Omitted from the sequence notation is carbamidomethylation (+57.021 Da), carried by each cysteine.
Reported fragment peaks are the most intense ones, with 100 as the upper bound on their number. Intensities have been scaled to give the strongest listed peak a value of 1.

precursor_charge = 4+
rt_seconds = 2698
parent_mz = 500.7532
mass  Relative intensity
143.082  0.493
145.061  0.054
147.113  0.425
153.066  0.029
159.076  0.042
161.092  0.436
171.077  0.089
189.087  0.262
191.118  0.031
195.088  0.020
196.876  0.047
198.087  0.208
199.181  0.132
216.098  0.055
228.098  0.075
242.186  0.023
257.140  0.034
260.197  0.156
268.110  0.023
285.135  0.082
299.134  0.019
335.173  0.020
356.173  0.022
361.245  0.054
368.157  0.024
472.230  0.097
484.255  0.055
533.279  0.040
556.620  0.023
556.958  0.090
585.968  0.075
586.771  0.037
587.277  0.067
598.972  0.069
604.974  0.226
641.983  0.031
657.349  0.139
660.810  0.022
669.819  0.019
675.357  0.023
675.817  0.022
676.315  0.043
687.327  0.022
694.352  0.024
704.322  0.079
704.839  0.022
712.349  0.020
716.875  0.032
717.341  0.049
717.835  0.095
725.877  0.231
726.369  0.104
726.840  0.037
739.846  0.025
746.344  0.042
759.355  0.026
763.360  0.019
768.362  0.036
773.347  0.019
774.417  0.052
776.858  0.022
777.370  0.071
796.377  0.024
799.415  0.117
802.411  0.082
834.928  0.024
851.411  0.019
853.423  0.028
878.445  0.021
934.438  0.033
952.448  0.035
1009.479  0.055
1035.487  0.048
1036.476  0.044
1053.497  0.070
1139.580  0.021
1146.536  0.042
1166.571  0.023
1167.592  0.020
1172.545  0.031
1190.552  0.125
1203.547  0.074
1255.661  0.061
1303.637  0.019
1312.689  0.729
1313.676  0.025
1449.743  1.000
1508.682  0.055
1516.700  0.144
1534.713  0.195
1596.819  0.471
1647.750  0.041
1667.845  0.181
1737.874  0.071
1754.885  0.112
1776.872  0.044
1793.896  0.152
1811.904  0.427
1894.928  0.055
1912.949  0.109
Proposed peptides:
  STGSAFHGFVRDEFTTLK (prob. 0.99)
PTMs: none
Elemental formula: C90H134N24O28
Precursor mass error: +1.9 ppm
Taxon: Sordaria macrospora
Assigned peaks: 147.113 = y1, 260.197 = y2, 361.245 = y3, 853.423 = y7, 1255.661 = y10, 1312.689 = y11, 1449.743 = y12, 1596.819 = y13, 1667.845 = y14, 556.620 = y14^3+, 1754.885 = y15, 1811.904 = y16, 1912.949 = y17, 189.087 = b2, 242.186 = y2-H2O, 1737.874 = y15-NH3, 1793.896 = y16-H2O, 1894.928 = y17-H2O, 171.077 = b2-H2O, 228.098 = b3-H2O, 161.092 = a2, 145.061 = internal GS, 159.076 = internal TG, 195.088 = internal HG, 198.087 = internal GSA-H2O, 216.098 = internal GSA, 257.140 = internal FH-CO, 285.135 = internal FH, 356.173 = internal AFH

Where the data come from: The sample derives from Sordaria macrospora. The sample: strain: R19027 (wild type); genotype: wild type; genome: PRJNA391581; material: mycelium; time: 7 days; medium: BMM liquid medium; method: trypsin digestion, pH 8. The peptides result from digestion with trypsin.